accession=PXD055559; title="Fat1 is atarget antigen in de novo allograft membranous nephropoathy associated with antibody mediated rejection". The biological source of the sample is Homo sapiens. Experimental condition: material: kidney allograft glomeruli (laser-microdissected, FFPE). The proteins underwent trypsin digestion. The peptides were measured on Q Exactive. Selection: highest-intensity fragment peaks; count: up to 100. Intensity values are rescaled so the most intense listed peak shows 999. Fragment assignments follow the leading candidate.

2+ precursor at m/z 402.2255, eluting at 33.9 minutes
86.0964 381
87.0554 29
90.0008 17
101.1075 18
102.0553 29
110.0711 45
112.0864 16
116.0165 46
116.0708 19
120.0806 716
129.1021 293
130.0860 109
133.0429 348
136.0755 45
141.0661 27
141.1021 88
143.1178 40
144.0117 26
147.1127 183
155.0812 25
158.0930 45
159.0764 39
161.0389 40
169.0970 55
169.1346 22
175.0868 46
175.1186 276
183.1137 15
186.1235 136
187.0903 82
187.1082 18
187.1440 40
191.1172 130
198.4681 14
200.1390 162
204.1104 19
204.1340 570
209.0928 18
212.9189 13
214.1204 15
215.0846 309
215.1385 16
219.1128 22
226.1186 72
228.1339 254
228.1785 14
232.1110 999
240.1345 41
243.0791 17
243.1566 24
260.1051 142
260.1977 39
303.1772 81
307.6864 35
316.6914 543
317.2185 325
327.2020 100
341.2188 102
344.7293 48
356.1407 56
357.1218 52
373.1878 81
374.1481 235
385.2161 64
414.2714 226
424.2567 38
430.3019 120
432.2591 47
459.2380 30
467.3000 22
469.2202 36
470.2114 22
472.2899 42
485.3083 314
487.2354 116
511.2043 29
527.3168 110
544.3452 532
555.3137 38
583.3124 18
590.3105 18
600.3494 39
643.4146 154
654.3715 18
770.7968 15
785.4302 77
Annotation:
ion	m/z
y1 +K	147.11
y2 +G	204.13
y3 +I	317.22
y4 +L	430.30
y5 +N	544.35
y6 +V	643.41
b2 +C[+57.0215]V	260.11
b3 +N	374.15
b4 +L	487.24
y1-H2O	129.10
y1-NH3	130.09
y2-H2O	186.12
y2-NH3	187.11
y5-NH3	527.32
b3-H2O	356.14
b3-NH3	357.12
b4-H2O	469.22
b4-NH3	470.21
a1	133.04
a2	232.11
a4	459.24
int. NL-CO	200.14
int. VN	214.12
int. NL	228.13
int. VNL	327.20
int. NLI	341.22
immonium L/I	86.10
immonium N	87.06
immonium K	101.11
Best match: C[+57.0215]VNLIGK (prob. 0.99)
Modified residues: carbamidomethylation on C1 | Calculated mass: 802.4371 Da | Precursor mass error: -0.8 ppm | Bond coverage: 6 of 6 | Order not fixed by the main ion series: none